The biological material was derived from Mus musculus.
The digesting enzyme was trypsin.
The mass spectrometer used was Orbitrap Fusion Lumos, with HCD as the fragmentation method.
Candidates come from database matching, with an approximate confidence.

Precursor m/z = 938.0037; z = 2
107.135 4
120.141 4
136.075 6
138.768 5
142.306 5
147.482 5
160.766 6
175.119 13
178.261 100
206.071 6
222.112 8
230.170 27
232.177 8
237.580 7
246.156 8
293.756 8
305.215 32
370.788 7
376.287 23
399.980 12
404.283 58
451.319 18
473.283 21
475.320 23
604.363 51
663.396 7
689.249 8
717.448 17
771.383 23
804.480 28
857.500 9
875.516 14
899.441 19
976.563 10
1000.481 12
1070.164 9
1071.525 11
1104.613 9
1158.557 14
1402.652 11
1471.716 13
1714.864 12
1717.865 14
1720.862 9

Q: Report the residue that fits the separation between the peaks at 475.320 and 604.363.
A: The step is 129.043; glutamate (E) has residue mass 129.043 and matches it.

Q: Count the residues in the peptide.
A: Length: 11 residues.

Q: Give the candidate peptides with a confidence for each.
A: (tmtpro)-VAELSATQC(cam)C(cam)K(tmtpro) - 99%

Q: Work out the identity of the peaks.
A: y1 at 451.319, y3 at 771.383, y4 at 899.441, y5 at 1000.481, y6 at 1071.525, y7 at 1158.557, y10 at 1471.716, b1 at 404.283, b2 at 475.320, b3 at 604.363, b4 at 717.448, b5 at 804.480, b6 at 875.516, b7 at 976.563, b8 at 1104.613, b6-H2O at 857.500, a1 at 376.287, cleaved tag at 305.215

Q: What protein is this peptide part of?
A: DDB1- and CUL4-associated factor 8 (Dcaf8, Q8N7N5), residues 258 to 268.

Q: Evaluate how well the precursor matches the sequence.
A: The deviation from the calculated m/z of 938.0016 is +2.2 ppm.

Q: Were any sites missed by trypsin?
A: None present.